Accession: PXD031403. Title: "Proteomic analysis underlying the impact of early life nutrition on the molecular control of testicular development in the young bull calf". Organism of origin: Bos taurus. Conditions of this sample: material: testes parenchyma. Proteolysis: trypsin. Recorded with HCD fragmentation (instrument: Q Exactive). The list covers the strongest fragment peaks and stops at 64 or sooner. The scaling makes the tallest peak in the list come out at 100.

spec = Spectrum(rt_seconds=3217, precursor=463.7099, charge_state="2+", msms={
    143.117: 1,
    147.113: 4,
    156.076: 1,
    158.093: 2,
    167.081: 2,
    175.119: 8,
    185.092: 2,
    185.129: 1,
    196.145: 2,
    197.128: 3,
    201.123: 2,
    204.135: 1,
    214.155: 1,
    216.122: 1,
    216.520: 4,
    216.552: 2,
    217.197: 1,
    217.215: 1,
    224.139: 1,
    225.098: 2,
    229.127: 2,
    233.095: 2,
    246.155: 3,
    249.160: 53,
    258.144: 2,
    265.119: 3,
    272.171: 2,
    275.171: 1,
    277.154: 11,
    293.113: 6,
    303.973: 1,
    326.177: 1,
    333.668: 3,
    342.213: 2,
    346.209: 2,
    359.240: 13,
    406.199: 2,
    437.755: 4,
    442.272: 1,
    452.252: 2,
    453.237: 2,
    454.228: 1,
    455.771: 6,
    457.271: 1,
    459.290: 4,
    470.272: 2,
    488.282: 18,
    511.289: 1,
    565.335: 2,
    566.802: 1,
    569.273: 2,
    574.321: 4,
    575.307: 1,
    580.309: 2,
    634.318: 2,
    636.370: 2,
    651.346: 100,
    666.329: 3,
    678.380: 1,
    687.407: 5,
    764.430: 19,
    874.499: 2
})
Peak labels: y1 147.113; y6 666.329; y6++ 333.668; a2 233.095; y5 569.273; y2 204.135
Peptide: EMPSMFGK
Est. probability: 0.90
Other candidates: nothing close
Modifications: none
Chemical formula: C40H63N9O12S2
Mass error: +1.6 ppm
Intensity explained: 4%
Bonds covered: 4 of 7
Neutral mass: 925.405 Da
Order not shown by the fragments: E1-M2, S4-F6
Probably mixed in: YLYEIAR [z=2] - y1 175.119; y2 246.155; b2 277.154; y3 359.240; y4 488.282; y5 651.346; y6 764.430